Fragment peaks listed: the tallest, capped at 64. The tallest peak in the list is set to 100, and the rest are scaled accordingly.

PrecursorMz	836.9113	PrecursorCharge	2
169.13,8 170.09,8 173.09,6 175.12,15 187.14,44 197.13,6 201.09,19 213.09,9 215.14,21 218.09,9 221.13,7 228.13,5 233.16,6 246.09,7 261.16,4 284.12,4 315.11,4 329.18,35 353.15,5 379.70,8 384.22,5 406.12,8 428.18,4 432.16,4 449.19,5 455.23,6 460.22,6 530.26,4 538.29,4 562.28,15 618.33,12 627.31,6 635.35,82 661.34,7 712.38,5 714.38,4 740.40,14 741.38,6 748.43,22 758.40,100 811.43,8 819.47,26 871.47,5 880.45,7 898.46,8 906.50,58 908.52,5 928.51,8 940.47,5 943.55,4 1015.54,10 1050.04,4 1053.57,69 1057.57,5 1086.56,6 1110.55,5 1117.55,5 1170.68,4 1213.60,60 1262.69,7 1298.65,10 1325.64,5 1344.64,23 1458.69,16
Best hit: TLNMC(cam)FSALPSYIR
Est. probability: 0.99
Modified residues: carbamidomethylation on C5; Theoretical neutral mass: 1671.8113 Da; Intensity explained: 58%; Organism: Homo sapiens; Measured neutral mass: 1671.808 Da; Order not shown by the fragments: T1-L2, S11-I13
Matched peaks:
169.13,8[?] 170.09,8[?] 173.09,6[?] 175.12,15[y1+] 187.14,44[a2+] 197.13,6[b2-H2O+] 201.09,19[?] 213.09,9[?] 215.14,21[b2+] 218.09,9[internal NM-CO] 221.13,7[?] 228.13,5[internal LN] 233.16,6[?] 246.09,7[internal NM] 261.16,4[?] 284.12,4[?] 315.11,4[?] 329.18,35[b3+] 353.15,5[?] 379.70,8[?] 384.22,5[?] 406.12,8[internal NMC(cam)] 428.18,4[?] 432.16,4[?] 449.19,5[?] 455.23,6[?] 460.22,6[b4+] 530.26,4[?] 538.29,4[y4+] 562.28,15[?] 618.33,12[y5-NH3+] 627.31,6[?] 635.35,82[y5+] 661.34,7[?] 712.38,5[?] 714.38,4[?] 740.40,14[?] 741.38,6[?] 748.43,22[y6+] 758.40,100[?] 811.43,8[?] 819.47,26[y7+] 871.47,5[?] 880.45,7[?] 898.46,8[?] 906.50,58[y8+] 908.52,5[?] 928.51,8[?] 940.47,5[?] 943.55,4[?] 1015.54,10[?] 1050.04,4[?] 1053.57,69[y9+] 1057.57,5[?] 1086.56,6[?] 1110.55,5[?] 1117.55,5[?] 1170.68,4[?] 1213.60,60[y10+] 1262.69,7[?] 1298.65,10[?] 1325.64,5[?] 1344.64,23[y11+] 1458.69,16[y12+]
Likely co-fragmented peptide: AELPPPYTAIASPDASGIPVINC(cam)R, charge 3, m/z 837.09; its peaks: b2+ 201.09, y3+ 449.19, y4+ 562.28, y5+ 661.34, y6+ 758.40, y7+ 871.47, y8+ 928.51, y9+ 1015.54, y10+ 1086.56, y12+ 1298.65

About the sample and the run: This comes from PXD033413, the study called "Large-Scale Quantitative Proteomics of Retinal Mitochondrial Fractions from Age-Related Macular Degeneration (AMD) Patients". Species of origin: Homo sapiens. Recorded for this sample: material: retinal pigment epithelium, organelle-enriched fraction; clinical group: no AMD (Minnesota Grading System stage 1). The proteins were cleaved with trypsin. Analysis was carried out on Orbitrap Fusion Lumos.